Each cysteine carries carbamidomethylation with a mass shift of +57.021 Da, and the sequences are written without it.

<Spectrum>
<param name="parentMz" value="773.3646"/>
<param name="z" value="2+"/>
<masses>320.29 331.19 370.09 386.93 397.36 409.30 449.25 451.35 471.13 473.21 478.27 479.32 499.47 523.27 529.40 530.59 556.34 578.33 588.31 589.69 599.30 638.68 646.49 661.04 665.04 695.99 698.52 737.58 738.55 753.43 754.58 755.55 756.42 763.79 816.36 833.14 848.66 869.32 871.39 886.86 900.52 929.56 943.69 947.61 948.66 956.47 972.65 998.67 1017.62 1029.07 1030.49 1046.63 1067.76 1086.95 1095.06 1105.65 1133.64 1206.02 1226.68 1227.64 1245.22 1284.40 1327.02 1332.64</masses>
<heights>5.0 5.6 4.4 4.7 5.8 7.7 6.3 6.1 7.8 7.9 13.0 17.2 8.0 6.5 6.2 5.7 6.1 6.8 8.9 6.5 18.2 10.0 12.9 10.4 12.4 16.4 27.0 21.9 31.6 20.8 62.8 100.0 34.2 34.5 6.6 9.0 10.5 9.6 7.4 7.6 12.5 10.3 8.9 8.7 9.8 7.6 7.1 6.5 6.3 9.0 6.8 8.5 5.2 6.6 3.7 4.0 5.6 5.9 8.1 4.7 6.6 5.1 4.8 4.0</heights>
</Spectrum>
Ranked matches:
#1 [Carbamyl]-GLAQWVDSYYTSL (prob. 0.40)
#2 something unlisted (prob. 0.60)
Assigned peaks: y3 at 320.29, b5 at 599.30, y5 at 646.49, b6 at 698.52, y7 at 848.66, b8 at 900.52, y8-H2O at 929.56, y8 at 947.61, b9-NH3 at 1046.63, y9 at 1133.64, b10 at 1226.68, b10 M+1 at 1227.64, y11 at 1332.64

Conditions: The study covers Homo sapiens and Mus musculus. Recorded for this sample: method: CID, ion trap MS/MS peak list (MaxQuant). The digesting enzyme was trypsin. Low-resolution MS/MS; allow 0.5 m/z on fragment masses.